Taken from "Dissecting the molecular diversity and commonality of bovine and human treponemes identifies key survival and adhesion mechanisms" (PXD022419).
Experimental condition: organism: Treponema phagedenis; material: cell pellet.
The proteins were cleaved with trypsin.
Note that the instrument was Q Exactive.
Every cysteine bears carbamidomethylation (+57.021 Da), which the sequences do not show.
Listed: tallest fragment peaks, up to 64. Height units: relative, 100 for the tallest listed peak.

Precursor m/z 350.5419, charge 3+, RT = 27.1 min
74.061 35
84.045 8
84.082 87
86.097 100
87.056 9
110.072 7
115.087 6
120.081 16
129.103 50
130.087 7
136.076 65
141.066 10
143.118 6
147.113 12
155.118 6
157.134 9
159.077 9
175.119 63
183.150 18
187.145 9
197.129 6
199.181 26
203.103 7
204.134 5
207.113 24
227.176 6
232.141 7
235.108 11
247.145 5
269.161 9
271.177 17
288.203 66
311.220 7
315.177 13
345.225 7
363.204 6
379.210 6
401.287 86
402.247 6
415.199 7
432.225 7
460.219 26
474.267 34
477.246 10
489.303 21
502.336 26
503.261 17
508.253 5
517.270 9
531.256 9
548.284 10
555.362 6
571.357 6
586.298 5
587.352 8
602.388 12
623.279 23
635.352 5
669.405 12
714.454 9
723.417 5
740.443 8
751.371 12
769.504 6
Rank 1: KYANATLLR (confident, 99%)
Mods: none
Elemental formula: C47H80N14O13
Monoisotopic mass: 1048.6029 Da
Precursor error: +0.9 ppm
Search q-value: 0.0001
Measured neutral mass: 1048.604 Da
Fragment matches: 74.061 immonium T; 84.082 immonium K-NH3; 86.097 immonium L/I; 87.056 immonium N; 136.076 immonium Y; 175.119 y1+; 199.181 LL-CO internal; 207.113 YA-CO internal; 227.176 LL internal; 235.108 YA internal; 271.177 y2-NH3+; 288.203 y2+; 363.204 b3+; 401.287 y3+; 460.219 b4-NH3+; 477.246 b4+; 502.336 y4+; 531.256 b5-NH3+; 548.284 b5+; 555.362 y5-H2O+; 669.405 y6-H2O+; 740.443 y7-H2O+